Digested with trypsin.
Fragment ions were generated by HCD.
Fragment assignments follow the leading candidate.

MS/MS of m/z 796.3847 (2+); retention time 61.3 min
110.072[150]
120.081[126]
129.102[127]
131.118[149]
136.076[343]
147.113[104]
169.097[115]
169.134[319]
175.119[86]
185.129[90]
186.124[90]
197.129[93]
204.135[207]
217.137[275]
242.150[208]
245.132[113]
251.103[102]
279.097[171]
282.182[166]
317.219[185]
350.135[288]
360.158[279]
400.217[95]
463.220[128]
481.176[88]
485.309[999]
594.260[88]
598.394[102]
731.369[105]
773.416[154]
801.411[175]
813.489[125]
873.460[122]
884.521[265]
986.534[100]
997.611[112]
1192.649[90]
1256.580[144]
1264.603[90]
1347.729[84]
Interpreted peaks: 110.072 [H immonium]; 120.081 [F immonium]; 136.076 [Y immonium]; 175.119 [y1]; 873.460 [y7]; 1264.603 [y10]
Top candidate: MPVEFDYEHGLVR
Confidence in the match: likely